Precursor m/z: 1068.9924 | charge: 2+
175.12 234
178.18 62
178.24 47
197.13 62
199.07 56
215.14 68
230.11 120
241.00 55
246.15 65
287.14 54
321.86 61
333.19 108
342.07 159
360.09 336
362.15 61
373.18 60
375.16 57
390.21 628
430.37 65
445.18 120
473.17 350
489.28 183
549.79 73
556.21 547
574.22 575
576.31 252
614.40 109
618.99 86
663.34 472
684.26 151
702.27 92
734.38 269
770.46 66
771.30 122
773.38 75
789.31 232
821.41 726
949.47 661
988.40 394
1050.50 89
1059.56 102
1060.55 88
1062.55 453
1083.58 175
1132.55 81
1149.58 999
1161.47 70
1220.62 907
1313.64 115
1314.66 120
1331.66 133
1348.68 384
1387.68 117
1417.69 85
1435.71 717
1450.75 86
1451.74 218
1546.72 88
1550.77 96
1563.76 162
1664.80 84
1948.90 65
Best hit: C[Pyro-carbamidomethyl]SELTQSQASLQSASSVGSAR
Estimated confidence: 0.70
Peak labels:
175.12 → y1 +R
246.15 → y2 +A
333.19 → y3 +S
390.21 → y4 +G
489.28 → y5 +V
576.31 → y6 +S
663.34 → y7 +S
734.38 → y8 +A
821.41 → y9 +S
949.47 → y10 +Q
1062.55 → y11 +L
1149.58 → y12 +S
1220.62 → y13 +A
1348.68 → y14 +Q
1435.71 → y15 +S
1563.76 → y16 +Q
1664.80 → y17 +T
360.09 → b3 +C[Pyro-carbamidomethyl]SE
473.17 → b4 +L
574.22 → b5 +T
702.27 → b6 +Q
789.31 → b7 +S
988.40 → b9 +QA
373.18 → y4-17
1132.55 → y12-17
1331.66 → y14-17
1417.69 → y15-18
773.38 → y16-18^2
342.07 → b3-18
556.21 → b5-18
684.26 → b6-18
771.30 → b7-18
445.18 → a4
197.13 → internal LT-18
215.14 → internal LT
230.11 → internal TQ

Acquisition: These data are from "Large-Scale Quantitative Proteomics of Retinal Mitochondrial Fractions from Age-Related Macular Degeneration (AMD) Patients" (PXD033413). The origin of the sample is Homo sapiens. For digestion, trypsin was used. MS/MS acquired on Orbitrap Fusion Lumos.